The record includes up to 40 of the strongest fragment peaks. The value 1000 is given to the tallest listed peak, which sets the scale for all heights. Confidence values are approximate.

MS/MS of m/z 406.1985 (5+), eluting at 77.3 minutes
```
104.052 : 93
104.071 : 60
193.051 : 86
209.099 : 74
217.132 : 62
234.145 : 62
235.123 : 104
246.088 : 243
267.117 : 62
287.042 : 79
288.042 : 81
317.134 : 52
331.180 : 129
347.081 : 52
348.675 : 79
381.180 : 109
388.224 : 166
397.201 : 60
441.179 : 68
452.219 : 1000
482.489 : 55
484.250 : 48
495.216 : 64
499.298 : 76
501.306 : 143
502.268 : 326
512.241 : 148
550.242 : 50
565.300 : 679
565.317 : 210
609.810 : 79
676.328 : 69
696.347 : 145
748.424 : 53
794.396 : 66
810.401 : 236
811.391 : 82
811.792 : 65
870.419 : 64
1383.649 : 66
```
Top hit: TAHQSSPTPHIH(cam)SSPTER (confidence 20%); else (cam)-TAHQSSPTPHIHSSPTER (confidence 10%); else none of these (confidence 70%)
Measured neutral mass: 2025.956 Da
Assignments (first sequence):
```
104.052 : 93 unassigned
104.071 : 60 unassigned
193.051 : 86 unassigned
209.099 : 74 unassigned
217.132 : 62 unassigned
234.145 : 62 unassigned
235.123 : 104 unassigned
246.088 : 243 unassigned
267.117 : 62 unassigned
287.042 : 79 unassigned
288.042 : 81 unassigned
317.134 : 52 unassigned
331.180 : 129 unassigned
347.081 : 52 unassigned
348.675 : 79 unassigned
381.180 : 109 unassigned
388.224 : 166 unassigned
397.201 : 60 unassigned
441.179 : 68 unassigned
452.219 : 1000 unassigned
482.489 : 55 unassigned
484.250 : 48 y4-H2O
495.216 : 64 unassigned
499.298 : 76 unassigned
501.306 : 143 unassigned
502.268 : 326 y4
512.241 : 148 unassigned
550.242 : 50 unassigned
565.300 : 679 unassigned
565.317 : 210 unassigned
609.810 : 79 unassigned
676.328 : 69 y6
696.347 : 145 unassigned
748.424 : 53 unassigned
794.396 : 66 unassigned
810.401 : 236 unassigned
811.391 : 82 unassigned
811.792 : 65 unassigned
870.419 : 64 y7
1383.649 : 66 unassigned
```

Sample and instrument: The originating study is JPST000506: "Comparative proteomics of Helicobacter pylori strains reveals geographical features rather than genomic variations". Conditions of this sample: organism: Helicobacter pylori. The proteins underwent trypsin digestion.